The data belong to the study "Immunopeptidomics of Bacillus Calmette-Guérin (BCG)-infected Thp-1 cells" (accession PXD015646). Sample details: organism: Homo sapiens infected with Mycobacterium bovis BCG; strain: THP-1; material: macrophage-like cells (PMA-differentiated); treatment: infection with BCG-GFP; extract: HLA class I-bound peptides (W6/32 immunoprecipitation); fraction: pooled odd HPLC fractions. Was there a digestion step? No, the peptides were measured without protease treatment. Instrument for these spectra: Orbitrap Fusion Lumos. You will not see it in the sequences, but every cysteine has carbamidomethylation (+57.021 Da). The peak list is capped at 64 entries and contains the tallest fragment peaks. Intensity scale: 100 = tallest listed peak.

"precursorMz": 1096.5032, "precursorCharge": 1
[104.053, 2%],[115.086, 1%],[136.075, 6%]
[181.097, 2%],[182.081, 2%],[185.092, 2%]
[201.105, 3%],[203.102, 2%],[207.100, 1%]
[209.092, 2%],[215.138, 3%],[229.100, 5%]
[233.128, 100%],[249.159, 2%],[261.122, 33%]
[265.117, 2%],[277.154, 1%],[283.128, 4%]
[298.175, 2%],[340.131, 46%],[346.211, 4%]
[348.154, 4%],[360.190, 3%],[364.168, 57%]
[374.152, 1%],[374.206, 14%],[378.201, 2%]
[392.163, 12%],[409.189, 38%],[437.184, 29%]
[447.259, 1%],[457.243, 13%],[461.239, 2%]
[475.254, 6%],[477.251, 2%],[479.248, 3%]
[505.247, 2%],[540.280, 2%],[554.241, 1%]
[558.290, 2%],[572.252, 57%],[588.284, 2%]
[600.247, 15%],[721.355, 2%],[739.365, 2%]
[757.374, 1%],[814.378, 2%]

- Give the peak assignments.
  182.081 -> y1; 283.128 -> y2; 757.374 -> y6; 209.092 -> b2; 340.131 -> b3; 437.184 -> b4; 600.247 -> b5; 814.378 -> b7; 265.117 -> y2-H2O; 479.248 -> y4-H2O; 739.365 -> y6-H2O; 181.097 -> a2; 409.189 -> a4; 572.252 -> a5; 360.190 -> int(YLT-H2O); 374.206 -> int(PYL); 378.201 -> int(YLT); 392.163 -> int(MPY); 475.254 -> int(PYLT); 505.247 -> int(MPYL); 104.053 -> immonium M; 136.075 -> immonium Y

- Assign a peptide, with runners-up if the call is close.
  1. [-17.0265]-QPMPYLTTY: very high

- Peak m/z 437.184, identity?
  That peak, m/z 437.184, is b4: the first 4 residues (QPMP), charge 1+.

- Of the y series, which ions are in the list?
  y1, y2 and y6.

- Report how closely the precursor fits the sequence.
  Using the theoretical m/z of 1096.5020, one obtains an error of +1.1 ppm.

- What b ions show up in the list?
  b2, b3, b4, b5 and b7.